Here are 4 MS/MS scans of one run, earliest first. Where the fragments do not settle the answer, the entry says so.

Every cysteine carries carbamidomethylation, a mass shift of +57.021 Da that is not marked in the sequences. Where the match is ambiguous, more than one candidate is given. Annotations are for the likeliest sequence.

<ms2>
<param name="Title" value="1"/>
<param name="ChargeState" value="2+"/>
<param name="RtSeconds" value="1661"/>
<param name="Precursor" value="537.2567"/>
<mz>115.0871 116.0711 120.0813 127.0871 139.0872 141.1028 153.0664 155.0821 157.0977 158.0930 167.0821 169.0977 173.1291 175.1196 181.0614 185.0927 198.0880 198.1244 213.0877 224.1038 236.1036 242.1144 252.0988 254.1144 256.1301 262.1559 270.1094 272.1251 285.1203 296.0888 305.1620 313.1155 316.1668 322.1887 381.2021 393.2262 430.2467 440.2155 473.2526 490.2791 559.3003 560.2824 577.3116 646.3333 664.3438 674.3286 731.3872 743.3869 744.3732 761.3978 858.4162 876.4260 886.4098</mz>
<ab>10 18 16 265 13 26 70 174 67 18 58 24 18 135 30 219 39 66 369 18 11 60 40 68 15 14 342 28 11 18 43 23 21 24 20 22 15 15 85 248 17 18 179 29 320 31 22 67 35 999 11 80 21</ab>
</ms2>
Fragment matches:
120.0813 Imm-F
141.1028 PA-CO internal
157.0977 PS-CO internal
158.0930 y1-NH3
167.0821 PS-H2O internal
169.0977 PA internal
175.1196 y1
185.0927 PS internal
198.0880 b2
213.0877 PD internal
254.1144 PSS-H2O internal
256.1301 SPA internal
272.1251 PSS internal
285.1203 a3
305.1620 y2-NH3
313.1155 b3
316.1668 PAF internal
322.1887 y2
381.2021 y7²⁺
393.2262 y3
440.2155 PSSPA internal
473.2526 y4-NH3
490.2791 y4
559.3003 y5-H2O
560.2824 y5-NH3
577.3116 y5
646.3333 y6-H2O
664.3438 y6
743.3869 y7-H2O
744.3732 y7-NH3
761.3978 y7
858.4162 y8-H2O
876.4260 y8
ID: (+43.01)-GPDPSSPAFR 0.99
Mass error: +4.7 ppm; Cleavages seen: 8 of 9

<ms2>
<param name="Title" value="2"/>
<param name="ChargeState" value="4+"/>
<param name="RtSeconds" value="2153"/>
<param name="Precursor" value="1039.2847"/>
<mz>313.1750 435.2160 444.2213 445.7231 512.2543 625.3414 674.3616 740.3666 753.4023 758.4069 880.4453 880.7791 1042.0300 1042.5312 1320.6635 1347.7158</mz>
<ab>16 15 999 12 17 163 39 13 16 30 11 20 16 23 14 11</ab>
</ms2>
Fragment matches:
313.1750 y5²⁺
625.3414 y5
674.3616 y11²⁺
753.4023 y6
758.4069 y13²⁺
880.4453 b23³⁺
880.7791 b23³⁺+i
1042.0300 b18²⁺
1042.5312 b18²⁺+i
1347.7158 y11
ID: LSDHPPTLPLQQHQHQPQPPQYAPAPQQLQQPPQQR 0.60

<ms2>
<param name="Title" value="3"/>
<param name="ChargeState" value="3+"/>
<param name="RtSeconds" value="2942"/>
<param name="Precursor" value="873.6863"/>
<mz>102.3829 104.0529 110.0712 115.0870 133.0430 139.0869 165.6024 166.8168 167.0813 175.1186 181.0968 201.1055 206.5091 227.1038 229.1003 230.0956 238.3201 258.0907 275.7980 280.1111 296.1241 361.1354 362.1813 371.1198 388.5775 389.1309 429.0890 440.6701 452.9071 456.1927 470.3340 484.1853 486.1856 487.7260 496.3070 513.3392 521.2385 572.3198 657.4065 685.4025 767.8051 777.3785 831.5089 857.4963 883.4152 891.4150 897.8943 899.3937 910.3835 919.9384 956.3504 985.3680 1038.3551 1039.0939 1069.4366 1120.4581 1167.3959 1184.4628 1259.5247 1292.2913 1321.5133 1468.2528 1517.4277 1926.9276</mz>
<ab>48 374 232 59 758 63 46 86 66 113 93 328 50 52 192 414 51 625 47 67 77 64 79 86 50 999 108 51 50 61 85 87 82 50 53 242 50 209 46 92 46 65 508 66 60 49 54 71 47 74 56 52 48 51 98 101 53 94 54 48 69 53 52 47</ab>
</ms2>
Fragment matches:
104.0529 Imm-M
110.0712 Imm-H
133.0430 Imm-C(cam)
175.1186 y1
201.1055 a2
229.1003 b2
361.1354 a3
371.1198 b3-H2O
389.1309 b3
484.1853 CPPE internal
486.1856 b4
956.3504 y6
1069.4366 y7
1120.4581 y8-CH4SO
1184.4628 y8
1321.5133 y9
ID: MPCPPECPESLHDLM(+15.99)CQCWR 0.90
Mass error: +2.6 ppm; Cleavages seen: 8 of 19

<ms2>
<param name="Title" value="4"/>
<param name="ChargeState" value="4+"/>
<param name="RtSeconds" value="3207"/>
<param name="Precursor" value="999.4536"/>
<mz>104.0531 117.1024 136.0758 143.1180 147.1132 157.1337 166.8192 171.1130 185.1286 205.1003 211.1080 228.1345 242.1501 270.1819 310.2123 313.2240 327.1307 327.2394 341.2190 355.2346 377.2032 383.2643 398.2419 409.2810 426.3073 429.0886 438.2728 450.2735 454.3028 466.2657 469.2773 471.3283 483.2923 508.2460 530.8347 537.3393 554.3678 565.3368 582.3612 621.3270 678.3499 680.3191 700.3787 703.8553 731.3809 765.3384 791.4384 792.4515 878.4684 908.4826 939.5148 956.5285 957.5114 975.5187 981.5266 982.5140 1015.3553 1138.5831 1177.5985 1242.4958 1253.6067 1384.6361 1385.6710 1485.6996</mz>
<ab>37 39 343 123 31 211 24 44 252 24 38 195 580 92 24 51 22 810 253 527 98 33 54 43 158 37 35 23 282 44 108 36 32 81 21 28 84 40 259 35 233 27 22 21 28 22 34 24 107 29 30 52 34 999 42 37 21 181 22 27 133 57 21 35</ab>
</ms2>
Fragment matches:
104.0531 Imm-M
136.0758 Imm-Y
143.1180 GI-CO internal
147.1132 y1
157.1337 a2
171.1130 GI internal
185.1286 b2
228.1345 VQ internal
242.1501 b3
270.1819 GIV internal
327.1307 PND internal
327.2394 a4
341.2190 IVQ internal
355.2346 b4
377.2032 y3
398.2419 GIVQ internal
426.3073 a5
438.2728 IVQP internal
454.3028 b5
508.2460 y4
554.3678 a6
565.3368 b6-NH3
582.3612 b6
621.3270 y5
678.3499 y6
791.4384 y7
878.4684 y8
908.4826 b9
957.5114 y9-H2O
975.5187 y9
1138.5831 y10
1253.6067 b12
1485.6996 y13
ID: LAGIVQPNDGQCHVGSDN(+0.98)HYSASTTMDYPSLGLMTEK 0.55; else LAGIVQPNDGQ(+0.98)CHVGSDNHYSASTTMDYPSLGLMTEK 0.30; else LAGIVQPNDGQCHVGSDNHYSASTTMDYPSLGLMTEK as its M+1 isotope 0.10; else LAGIVQPN(+0.98)DGQCHVGSDNHYSASTTMDYPSLGLMTEK 0.05

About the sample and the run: This one is from Homo sapiens. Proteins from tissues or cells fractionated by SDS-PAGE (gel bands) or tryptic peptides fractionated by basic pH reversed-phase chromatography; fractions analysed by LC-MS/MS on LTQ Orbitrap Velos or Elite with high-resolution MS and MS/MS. Experimental condition: clinical group: histologically normal; time: adult; material: platelets; extract: basic reversed-phase peptide fractionation; method: basic reversed-phase fractionation, LTQ Orbitrap Velos; fraction: 24. Enzyme: trypsin. The spectra were recorded with HCD fragmentation.